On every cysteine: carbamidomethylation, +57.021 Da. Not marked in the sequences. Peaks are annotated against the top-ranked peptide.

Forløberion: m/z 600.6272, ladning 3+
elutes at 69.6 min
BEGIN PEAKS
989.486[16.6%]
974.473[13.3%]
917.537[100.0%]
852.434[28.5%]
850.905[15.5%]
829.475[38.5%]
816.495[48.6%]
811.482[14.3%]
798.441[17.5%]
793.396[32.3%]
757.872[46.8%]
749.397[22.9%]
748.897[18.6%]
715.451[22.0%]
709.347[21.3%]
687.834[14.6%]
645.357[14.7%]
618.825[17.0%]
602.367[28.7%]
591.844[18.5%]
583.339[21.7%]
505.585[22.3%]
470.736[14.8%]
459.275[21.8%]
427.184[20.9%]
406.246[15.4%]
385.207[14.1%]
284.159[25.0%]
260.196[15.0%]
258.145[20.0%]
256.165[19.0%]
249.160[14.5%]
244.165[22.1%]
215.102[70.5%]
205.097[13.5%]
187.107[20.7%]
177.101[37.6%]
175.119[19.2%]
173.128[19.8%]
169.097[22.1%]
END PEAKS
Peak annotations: 260.196 (y(2)), 583.339 (y(4)), 852.434 (y(7)), 989.486 (y(8)), 709.347 (y(12)++), 757.872 (y(13)++), 505.585 (y(13)+++), 793.396 (y(14)++), 850.905 (y(15)++), 215.102 (b(2)), 187.107 (a(2)), 258.145 (a(3)), 427.184 (int. PDVD)
Likeliest peptide: VDAPDVDVHGPDWHLK (0.99)
Molecular formula: C81H118N22O25
Calculated monoisotopic mass: 1798.8638 Da
Error: -2.3 ppm
Explained intensity: 35%
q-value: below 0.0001
Order not shown by the fragments: D5-V8, G10-D12, W13-H14, L15-K16

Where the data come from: Organism(s): Cricetulus griseus. Sample conditions: strain: CHO-K1 (monoclonal antibody producing); material: cells; medium: SFM-II; treatment: temperature shift to 31 °C. Proteins were proteolysed with trypsin. The spectra come from Orbitrap Eclipse, and fragmentation was by HCD.